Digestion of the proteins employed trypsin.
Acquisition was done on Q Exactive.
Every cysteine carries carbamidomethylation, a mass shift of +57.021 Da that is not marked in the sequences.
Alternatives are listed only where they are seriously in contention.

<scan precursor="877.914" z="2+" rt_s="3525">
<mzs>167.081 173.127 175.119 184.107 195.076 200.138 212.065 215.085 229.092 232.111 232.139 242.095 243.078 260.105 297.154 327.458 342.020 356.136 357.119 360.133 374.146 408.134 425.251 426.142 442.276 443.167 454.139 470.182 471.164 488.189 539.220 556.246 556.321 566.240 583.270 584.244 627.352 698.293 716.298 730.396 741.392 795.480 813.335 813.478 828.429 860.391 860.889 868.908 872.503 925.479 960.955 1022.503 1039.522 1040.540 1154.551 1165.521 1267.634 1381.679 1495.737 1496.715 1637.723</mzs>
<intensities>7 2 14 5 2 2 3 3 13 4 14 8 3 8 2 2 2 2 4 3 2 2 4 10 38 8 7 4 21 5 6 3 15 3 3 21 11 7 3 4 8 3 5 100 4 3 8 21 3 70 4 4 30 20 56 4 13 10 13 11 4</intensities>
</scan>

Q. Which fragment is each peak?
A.
175.119,y1
229.092,int. NN
232.111,a2
232.139,y2
242.095,b2-H2O
243.078,b2-NH3
260.105,b2
356.136,b3-H2O
357.119,b3-NH3
360.133,int. MNN
374.146,b3
425.251,y4-NH3
442.276,y4
470.182,b4-H2O
471.164,b4-NH3
488.189,b4
556.321,y5
583.270,b5-H2O
584.244,b5-NH3
627.352,y6
698.293,b6-H2O
716.298,b6
741.392,y7
828.429,y8
868.908,parent-H2O²⁺
925.479,y9
1022.503,y10-NH3
1039.522,y10
1154.551,y11
1267.634,y12
1381.679,y13
1495.737,y14

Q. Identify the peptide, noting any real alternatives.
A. QMNNIDNPSNANPLGR
Estimated confidence: 0.99